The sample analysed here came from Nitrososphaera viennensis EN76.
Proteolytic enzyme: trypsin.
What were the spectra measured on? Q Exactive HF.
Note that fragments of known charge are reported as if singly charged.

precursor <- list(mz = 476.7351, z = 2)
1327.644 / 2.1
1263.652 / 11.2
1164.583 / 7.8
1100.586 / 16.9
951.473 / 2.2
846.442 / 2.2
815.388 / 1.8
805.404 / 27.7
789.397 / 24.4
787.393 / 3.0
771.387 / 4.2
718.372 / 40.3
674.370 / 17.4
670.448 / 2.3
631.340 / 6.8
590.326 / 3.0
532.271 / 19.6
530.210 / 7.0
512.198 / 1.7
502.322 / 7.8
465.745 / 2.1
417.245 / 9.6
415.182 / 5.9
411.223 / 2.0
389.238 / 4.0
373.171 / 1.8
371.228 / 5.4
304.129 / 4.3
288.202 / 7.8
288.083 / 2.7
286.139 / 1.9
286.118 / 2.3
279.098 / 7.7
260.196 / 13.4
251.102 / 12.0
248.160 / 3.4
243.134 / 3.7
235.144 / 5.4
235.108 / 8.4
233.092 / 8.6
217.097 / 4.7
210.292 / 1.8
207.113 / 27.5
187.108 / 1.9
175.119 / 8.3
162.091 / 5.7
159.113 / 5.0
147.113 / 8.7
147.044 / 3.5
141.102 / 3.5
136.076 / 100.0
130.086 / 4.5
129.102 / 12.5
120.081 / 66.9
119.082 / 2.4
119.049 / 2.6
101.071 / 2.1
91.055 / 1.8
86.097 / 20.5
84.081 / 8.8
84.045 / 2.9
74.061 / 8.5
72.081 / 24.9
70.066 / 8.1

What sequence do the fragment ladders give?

The precursor sits at m/z 476.7351 with charge 2+, so the neutral mass is 951.456 Da.

y fragments, read from the C-terminus, starting with one water and one proton (19.018):
y1 147.113: +128.095 = K
y2 260.196: +113.083 = L/I
y3 389.238: +129.042 = E
y4 502.322: +113.084 = L/I
y6 674.370: +172.048 = a gap that could be D + G
y7 789.397: +115.027 = D
Last y -> MH+ (whole peptide): 163.07 = Y

So far the sequence reads YD<172.048>LELK, with masses in place of the unread parts. L is written for L/I.

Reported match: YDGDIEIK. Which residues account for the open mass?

The gap of 172.048 is GD, calculated 172.048.
Its calculated mass is 951.455 Da, and the precursor gives 951.456.

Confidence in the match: very high
Annotation:
* 136.08 = immonium Y
* 789.40 = y7
* 86.10 = immonium L/I
* 674.37 = y6
* 260.20 = y2
* 129.10 = y1-H2O
* 251.10 = a2
* 84.08 = immonium K-NH3
* 147.11 = y1
* 502.32 = y4
* 279.10 = b2
* 415.18 = internal GDIE
* 371.23 = y3-H2O
* 130.09 = y1-NH3
* 771.39 = y7-H2O
* 389.24 = y3
* 84.05 = immonium E-H2O
* 288.08 = internal DGD
* 286.14 = internal GDI